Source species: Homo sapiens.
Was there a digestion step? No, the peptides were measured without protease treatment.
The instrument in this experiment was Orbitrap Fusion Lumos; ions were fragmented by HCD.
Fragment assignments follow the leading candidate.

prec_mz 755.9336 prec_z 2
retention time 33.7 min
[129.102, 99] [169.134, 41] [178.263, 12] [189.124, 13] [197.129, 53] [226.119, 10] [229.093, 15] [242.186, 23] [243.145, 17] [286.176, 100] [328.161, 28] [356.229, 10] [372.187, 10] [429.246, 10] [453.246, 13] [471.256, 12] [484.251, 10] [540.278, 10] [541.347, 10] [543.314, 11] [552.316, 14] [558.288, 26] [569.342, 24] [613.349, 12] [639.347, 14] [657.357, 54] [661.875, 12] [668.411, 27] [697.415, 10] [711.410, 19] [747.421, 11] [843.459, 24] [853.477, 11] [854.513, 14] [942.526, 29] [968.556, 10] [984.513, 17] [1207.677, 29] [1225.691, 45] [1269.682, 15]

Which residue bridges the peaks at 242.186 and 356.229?
The interval measures 114.043 and matches asparagine (N), residue mass 114.043.

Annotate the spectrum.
{"y2 +VA": 189.12, "y3 +P": 286.18, "y5 +KE": 543.31, "y6 +N": 657.36, "y8 +SV": 843.46, "y9 +V": 942.53, "y12 +NNV": 1269.68, "b2 +LK": 242.19, "b3 +N": 356.23, "b5 +NV": 569.34, "b6 +V": 668.41, "b8 +SV": 854.51, "b9 +N": 968.56, "b11 +KE": 1225.69, "b11 2+": 613.35, "b12 2+ +P": 661.88, "b13 2+ +V": 711.41, "y6-H2O": 639.35, "b4-NH3": 453.25, "b5-NH3": 552.32, "b11-H2O": 1207.68, "a5": 541.35, "parent-NH3 2+": 747.42, "int(PV-CO)": 169.13, "int(PV)": 197.13, "int(NN)": 229.09, "int(KN)": 243.15, "int(NNV)": 328.16, "int(NKE)": 372.19, "int(SVNK)": 429.25, "int(VNKE)": 471.26}

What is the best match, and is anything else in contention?
LKNNVVSVNKEPVA [firm, 99%]

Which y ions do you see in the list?
y2, y3, y5, y6, y8, y9 and y12.

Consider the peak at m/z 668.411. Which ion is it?
m/z: 668.411 | Ion: b6 | Description: the first 6 residues (LKNNVV), charge 1+

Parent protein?
Transforming growth factor-beta-induced protein ig-h3 (TGFBI, Q15582), residues 601 to 614.